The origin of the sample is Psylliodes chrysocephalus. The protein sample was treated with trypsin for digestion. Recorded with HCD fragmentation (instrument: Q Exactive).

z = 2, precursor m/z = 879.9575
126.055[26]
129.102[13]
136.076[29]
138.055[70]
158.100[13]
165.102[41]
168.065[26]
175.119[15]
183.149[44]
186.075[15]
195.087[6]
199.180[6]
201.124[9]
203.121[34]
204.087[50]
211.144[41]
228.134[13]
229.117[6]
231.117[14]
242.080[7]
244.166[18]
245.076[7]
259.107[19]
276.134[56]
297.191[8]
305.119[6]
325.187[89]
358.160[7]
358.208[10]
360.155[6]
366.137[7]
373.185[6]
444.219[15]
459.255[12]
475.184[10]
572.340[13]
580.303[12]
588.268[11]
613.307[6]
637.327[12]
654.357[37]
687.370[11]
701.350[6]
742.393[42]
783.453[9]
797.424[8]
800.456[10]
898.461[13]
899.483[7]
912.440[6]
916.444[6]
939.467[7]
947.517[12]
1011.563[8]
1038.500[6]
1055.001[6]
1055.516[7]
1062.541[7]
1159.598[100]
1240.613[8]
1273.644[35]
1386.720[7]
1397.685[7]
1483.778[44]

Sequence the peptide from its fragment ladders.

A precursor at m/z 879.9575 with charge 2+ means a neutral mass of 1757.900 Da.

y series from the C-terminal end, starting value H2O + H+ (19.018):
y2 244.166: +225.148 = a gap that may be K + P (this step gives no order)
y3 358.208: +114.042 = N
y4 459.255: +101.047 = T
y5 572.340: +113.085 = L/I
y6 687.370: +115.030 = D
y7 800.456: +113.086 = L/I
y8 947.517: +147.061 = F
y9 1062.541: +115.024 = D
y10 1159.598: +97.057 = P
y11 1273.644: +114.046 = N
y12 1386.720: +113.076 = L/I
y13 1483.778: +97.058 = P
Remaining mass between the last y ion and MH+: 275.13 = a gap that may be F + Q, or K + M(+15.99) (this step gives no order)

Starting from a proton (1.007), the b series reads from the N-terminus:
b2 276.134: +275.127 = a gap that may be F + Q, or K + M(+15.99) (this step gives no order)
b3 373.185: +97.051 = P

These steps get as far as [gap 275.127]PLNPDFLDLTN[gap 225.148], leaving the gaps open. I and L are not distinguished.

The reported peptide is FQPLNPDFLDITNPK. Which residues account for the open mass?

275.127: FQ, 275.127 by calculation
225.148: PK, 225.148 by calculation
Its calculated mass is 1757.899 Da, and the precursor gives 1757.900.

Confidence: near certain, 99%
Interpreted peaks:
- y1-H2O, 129.102
- y2, 244.166
- b2-NH3, 259.107
- b2, 276.134
- int PLN, 325.187
- y3, 358.208
- int PDF, 360.155
- b3, 373.185
- y4, 459.255
- y5, 572.340
- y10^2+, 580.303
- int PDFLD, 588.268
- y11^2+, 637.327
- y6, 687.370
- int PDFLDI, 701.350
- y13^2+, 742.393
- y14-H2O^2+, 797.424
- y7, 800.456
- y8, 947.517
- b9-NH3, 1055.516
- y9, 1062.541
- y10, 1159.598
- y11, 1273.644
- y12, 1386.720
- y13, 1483.778